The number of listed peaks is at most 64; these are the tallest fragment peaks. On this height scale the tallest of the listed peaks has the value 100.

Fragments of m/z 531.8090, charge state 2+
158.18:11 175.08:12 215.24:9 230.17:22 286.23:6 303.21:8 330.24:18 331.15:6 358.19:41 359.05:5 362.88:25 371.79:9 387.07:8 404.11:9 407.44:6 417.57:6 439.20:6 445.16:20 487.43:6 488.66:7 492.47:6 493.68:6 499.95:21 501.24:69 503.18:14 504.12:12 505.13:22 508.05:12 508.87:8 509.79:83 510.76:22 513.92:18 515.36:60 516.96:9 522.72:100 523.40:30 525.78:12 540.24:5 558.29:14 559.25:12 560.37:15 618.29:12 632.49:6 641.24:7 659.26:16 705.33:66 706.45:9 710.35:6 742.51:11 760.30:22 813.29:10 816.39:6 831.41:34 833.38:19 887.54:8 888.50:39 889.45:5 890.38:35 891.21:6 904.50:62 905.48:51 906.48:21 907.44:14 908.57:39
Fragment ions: 175.08 -> y1 +R; 303.21 -> y3 +AG; 404.11 -> y4 +T; 505.13 -> y5 +T; 618.29 -> y6 +L; 705.33 -> y7 +S; 358.19 -> b1 +(+229.16)-Q; 445.16 -> b2 +S; 558.29 -> b3 +L; 659.26 -> b4 +T; 760.30 -> b5 +T; 831.41 -> b6 +A; 888.50 -> b7 +G; 387.07 -> y4-NH3; 540.24 -> b3-H2O; 641.24 -> b4-H2O; 330.24 -> a1; 522.72 -> parent-H2O^2; 359.05 -> b1 M+1; 706.45 -> y7 M+1; 889.45 -> b7 M+1
Leading candidate: (+229.16)-QSLTTAGR (99%)
Precursor error: +0.2 ppm; Explained intensity: 37%; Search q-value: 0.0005; Protein: DNA double-strand break repair Rad50 ATPase (PAPYR_5885, A0ABQ8UKV2); Protein positions: 3628-3635; Organism: Paratrimastix pyriformis; Order not shown by the fragments: none

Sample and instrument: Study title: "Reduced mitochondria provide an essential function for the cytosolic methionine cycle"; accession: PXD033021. Material from Paratrimastix pyriformis was analysed. Enzyme used for proteolysis: trypsin. The spectra come from Orbitrap Fusion, and fragmentation was by CID. The fragment scans are low resolution (about ±0.5 m/z).